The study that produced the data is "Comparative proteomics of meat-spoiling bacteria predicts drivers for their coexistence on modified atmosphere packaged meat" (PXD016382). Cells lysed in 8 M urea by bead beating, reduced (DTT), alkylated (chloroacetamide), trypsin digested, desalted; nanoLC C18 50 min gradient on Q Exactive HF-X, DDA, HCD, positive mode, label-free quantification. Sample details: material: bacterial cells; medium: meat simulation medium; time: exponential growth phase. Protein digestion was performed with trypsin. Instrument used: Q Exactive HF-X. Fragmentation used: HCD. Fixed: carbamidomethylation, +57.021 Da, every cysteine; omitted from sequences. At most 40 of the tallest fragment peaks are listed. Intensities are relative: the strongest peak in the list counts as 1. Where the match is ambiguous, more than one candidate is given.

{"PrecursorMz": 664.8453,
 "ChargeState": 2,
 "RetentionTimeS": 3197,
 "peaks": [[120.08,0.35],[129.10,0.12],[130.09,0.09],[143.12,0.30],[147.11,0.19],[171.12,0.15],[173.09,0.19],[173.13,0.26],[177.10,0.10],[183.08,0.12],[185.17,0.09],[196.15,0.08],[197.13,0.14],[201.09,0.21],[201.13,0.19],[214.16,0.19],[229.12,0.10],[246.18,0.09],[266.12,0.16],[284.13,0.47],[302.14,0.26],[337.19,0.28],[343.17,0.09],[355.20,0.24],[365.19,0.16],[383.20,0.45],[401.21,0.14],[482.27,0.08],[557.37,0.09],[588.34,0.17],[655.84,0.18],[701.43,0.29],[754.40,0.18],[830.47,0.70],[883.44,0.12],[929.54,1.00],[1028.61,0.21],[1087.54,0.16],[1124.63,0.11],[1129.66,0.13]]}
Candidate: QLGFEGFQQFK
How sure: probable, 90%
Other candidates: none
Error: +15.0 ppm
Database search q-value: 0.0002
Residues whose order the peaks leave open: Q1-L2, G3-F4, G6-F10
Ions assigned: 120.08 [imm. F], 130.09 [y1-NH3+], 147.11 [y1+], 214.16 [a2+], 655.84 [parent-H2O++], 754.40 [y6+], 883.44 [y7+], 1087.54 [y9+]